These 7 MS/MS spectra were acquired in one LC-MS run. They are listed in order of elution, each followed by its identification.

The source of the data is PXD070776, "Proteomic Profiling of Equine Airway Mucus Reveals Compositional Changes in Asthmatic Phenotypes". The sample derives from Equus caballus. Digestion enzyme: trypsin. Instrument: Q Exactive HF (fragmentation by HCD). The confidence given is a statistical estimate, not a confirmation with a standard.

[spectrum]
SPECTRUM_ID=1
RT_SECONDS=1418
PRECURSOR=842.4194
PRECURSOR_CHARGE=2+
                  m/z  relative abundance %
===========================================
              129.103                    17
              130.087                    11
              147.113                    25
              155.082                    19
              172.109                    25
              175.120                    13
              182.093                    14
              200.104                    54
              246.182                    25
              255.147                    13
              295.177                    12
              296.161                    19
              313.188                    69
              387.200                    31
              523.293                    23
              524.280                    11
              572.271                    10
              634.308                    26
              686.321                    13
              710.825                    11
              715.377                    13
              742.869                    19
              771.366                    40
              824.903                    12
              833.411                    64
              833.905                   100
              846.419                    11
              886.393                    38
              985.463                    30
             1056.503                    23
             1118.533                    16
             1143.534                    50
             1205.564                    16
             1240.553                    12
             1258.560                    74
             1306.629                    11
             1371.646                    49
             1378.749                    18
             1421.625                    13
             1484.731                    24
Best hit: QALLDSAVDHGSDEVK [very high, 99%]
PTMs: none
Precursor error: +7.8 ppm
Intensity explained: 83%
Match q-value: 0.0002
Measured neutral mass: 1682.824 Da
Fragment ions:
ion	m/z
precursor-17^2	833.905
y12	1258.560
b3	313.188
precursor-18^2	833.411
b2	200.104
y11	1143.534
y13	1371.646
y7	771.366
y8	886.393
y9	985.463
y6	634.308
y2	246.182
y1	147.113
a2	172.109
y14	1484.731
b5-18	523.293
y10	1056.503
b3-17	296.161
y14^2	742.869
y1-18	129.103
b2-18	182.093
b14-17	1421.625
y13^2	686.321
b3-18	295.177
y12-18	1240.553
b14-18^2	710.825
y1-17	130.087
y11^2	572.271

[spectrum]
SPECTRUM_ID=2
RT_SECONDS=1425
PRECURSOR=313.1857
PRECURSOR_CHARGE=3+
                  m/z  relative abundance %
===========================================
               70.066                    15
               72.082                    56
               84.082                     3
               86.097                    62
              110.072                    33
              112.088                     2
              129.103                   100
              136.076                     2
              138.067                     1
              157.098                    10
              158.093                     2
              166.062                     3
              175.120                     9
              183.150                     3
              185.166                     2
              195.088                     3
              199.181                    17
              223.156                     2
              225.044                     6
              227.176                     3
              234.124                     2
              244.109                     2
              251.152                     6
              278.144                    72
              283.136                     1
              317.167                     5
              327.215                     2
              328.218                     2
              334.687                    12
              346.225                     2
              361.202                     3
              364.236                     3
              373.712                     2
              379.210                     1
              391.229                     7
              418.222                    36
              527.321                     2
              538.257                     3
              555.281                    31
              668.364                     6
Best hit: GVLLHGWR [very high, 99%]
PTMs: none
Precursor error: +6.3 ppm
Intensity explained: 90%
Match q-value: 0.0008
Measured neutral mass: 936.535 Da
Fragment ions:
ion	m/z
a2	129.103
y4^2	278.144
imm(L/I)	86.097
imm(V)	72.082
y3	418.222
imm(H)	110.072
y4	555.281
int LL-28	199.181
y5^2	334.687
b2	157.098
y1	175.120
y6^2	391.229
y5	668.364
int LH	251.152
int LLH	364.236
int HG	195.088
int LL	227.176
y4-17	538.257
y2	361.202
int GW	244.109
imm(R-17)	112.088
int LH-28	223.156
y1-17	158.093

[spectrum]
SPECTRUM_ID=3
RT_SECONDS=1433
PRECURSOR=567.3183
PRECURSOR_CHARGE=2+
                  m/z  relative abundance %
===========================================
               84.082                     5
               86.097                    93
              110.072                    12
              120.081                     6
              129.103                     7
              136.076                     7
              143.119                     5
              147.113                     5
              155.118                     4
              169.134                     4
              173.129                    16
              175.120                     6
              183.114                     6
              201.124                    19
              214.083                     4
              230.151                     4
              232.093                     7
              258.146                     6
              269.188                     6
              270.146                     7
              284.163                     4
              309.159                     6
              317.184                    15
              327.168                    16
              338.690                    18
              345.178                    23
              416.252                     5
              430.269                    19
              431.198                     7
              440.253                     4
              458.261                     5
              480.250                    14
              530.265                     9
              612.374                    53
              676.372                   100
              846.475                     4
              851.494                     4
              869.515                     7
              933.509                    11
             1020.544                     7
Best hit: LSSGIPVSM[Oxidation]VK [very high, 99%]
PTMs: oxidation on M9
Precursor error: +5.2 ppm
Intensity explained: 89%
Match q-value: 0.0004
Measured neutral mass: 1132.622 Da
Fragment ions:
ion	m/z
y6	676.372
imm(L/I)	86.097
y6-64	612.374
b4	345.178
b2	201.124
a5	430.269
y6^2	338.690
a2	173.129
b4-18	327.168
a4	317.184
y4	480.250
y9	933.509
int PVSM[Oxidation]V	530.265
int PVSM[Oxidation]	431.198
y9-64	869.515
int SSG	232.093
y1-18	129.103
y10	1020.544
b3-18	270.146
int SGI	258.146
b2-18	183.114
imm(K-17)	84.082
y1	147.113
y4-64	416.252
b5	458.261
b5-18	440.253
int PVS	284.163
int SSG-18	214.083
y8	846.475

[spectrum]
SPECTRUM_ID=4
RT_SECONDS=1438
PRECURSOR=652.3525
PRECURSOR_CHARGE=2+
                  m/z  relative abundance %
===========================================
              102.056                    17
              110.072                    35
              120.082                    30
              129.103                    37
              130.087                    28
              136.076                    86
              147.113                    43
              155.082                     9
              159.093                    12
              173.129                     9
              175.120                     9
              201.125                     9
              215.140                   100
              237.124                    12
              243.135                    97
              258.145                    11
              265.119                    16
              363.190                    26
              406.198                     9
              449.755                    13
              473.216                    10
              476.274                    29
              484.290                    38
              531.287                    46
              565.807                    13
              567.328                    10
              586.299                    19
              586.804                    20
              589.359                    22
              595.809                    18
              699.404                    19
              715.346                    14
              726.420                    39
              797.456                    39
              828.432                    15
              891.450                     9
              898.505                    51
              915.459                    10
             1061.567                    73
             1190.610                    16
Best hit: LEYTAHILSEK [very high, 99%]
PTMs: none
Precursor error: +6.5 ppm
Intensity explained: 84%
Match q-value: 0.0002
Measured neutral mass: 1302.690 Da
Fragment ions:
ion	m/z
a2	215.140
b2	243.135
imm(Y)	136.076
y9	1061.567
y8	898.505
y9^2	531.287
y1	147.113
y6	726.420
y7	797.456
y1-18	129.103
imm(H)	110.072
y4	476.274
y1-17	130.087
y3	363.190
y5	589.359
y10-18^2	586.804
y10^2	595.809
imm(E)	102.056
int YT	265.119
y10	1190.610
b7	828.432
b6	715.346
y8^2	449.755
int YT-28	237.124
y2-18	258.145
int YTAH	473.216
int LS-28	173.129
int LS	201.125
b3	406.198

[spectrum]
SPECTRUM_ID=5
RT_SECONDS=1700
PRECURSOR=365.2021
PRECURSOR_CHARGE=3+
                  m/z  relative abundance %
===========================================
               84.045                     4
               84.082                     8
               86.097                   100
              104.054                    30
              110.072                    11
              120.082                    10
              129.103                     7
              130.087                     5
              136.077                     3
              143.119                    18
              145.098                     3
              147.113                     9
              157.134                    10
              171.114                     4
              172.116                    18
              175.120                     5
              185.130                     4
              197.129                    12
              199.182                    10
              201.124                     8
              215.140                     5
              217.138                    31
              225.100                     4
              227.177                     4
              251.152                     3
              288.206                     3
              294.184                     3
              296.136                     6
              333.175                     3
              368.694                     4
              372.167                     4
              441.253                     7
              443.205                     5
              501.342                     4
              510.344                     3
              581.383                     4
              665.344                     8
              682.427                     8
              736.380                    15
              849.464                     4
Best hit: MILASHFFK [very high, 99%]
PTMs: none
Precursor error: +5.0 ppm
Intensity explained: 74%
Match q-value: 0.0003
Measured neutral mass: 1092.584 Da
Fragment ions:
ion	m/z
imm(L/I)	86.097
a2	217.138
imm(M)	104.054
y6	736.380
imm(H)	110.072
int IL-28	199.182
imm(F)	120.082
int LA-28	157.134
y1	147.113
y5	665.344
imm(K-17)	84.082
y1-18	129.103
y3	441.253
int ASH	296.136
y1-17	130.087
int ASHF	443.205
y6^2	368.694
int SHF	372.167
int IL	227.177
int LA	185.130
y7	849.464
int SH	225.100
y2	294.184
y5^2	333.175

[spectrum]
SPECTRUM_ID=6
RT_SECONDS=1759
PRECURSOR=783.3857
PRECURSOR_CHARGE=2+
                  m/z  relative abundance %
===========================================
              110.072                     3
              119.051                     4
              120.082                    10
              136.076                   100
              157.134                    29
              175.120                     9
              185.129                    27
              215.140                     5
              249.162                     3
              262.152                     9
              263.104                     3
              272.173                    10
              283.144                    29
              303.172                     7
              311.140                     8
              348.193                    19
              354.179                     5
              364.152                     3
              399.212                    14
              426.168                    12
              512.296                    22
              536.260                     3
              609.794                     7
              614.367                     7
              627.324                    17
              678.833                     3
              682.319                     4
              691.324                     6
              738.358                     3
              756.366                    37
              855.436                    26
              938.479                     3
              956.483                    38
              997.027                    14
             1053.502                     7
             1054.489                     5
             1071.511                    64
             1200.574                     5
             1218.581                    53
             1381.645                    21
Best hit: ALYFDTVEDIHSR [very high, 99%]
PTMs: none
Precursor error: +3.0 ppm
Intensity explained: 90%
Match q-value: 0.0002
Measured neutral mass: 1564.757 Da
Fragment ions:
ion	m/z
imm(Y)	136.076
y9	1071.511
y10	1218.581
y8	956.483
y6	756.366
int YF-28	283.144
a2	157.134
b2	185.129
y7	855.436
y4	512.296
y11	1381.645
b3	348.193
y5	627.324
y3	399.212
int YFD	426.168
imm(F)	120.082
y2	262.152
y1	175.120
int YF	311.140
y9-18	1053.502
y10^2	609.794
y11^2	691.324
y10-18	1200.574
y11-18^2	682.319
imm(H)	110.072
int FD	263.104
int FDT	364.152
y9^2	536.260
y6-18	738.358
y8-18	938.479

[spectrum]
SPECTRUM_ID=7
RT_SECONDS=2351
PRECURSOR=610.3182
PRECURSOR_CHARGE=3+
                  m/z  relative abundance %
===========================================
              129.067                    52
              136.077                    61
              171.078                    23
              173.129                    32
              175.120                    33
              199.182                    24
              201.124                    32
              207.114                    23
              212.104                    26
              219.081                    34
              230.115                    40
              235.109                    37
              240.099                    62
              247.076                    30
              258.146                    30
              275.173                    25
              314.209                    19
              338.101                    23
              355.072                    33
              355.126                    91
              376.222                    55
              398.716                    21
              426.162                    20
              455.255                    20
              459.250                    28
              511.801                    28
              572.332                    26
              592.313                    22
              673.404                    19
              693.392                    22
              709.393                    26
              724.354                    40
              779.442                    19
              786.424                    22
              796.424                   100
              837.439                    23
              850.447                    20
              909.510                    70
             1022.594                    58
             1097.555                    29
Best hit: EQDAYSILISHIFHR [very high, 99%]
PTMs: none
Precursor error: +3.3 ppm
Intensity explained: 64%
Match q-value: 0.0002
Measured neutral mass: 1827.933 Da
Fragment ions:
ion	m/z
y6	796.424
b3-18	355.126
y7	909.510
b2-18	240.099
imm(Y)	136.077
y8	1022.594
a2	230.115
int AY	235.109
y1	175.120
int SI	201.124
int SI-28	173.129
y3	459.250
y8^2	511.801
y4	572.332
y5	709.393
int AY-28	207.114
y11^2	693.392
y13^2	786.424
y6^2	398.716
b4-18	426.162
y7^2	455.255
y14^2	850.447
int SIL	314.209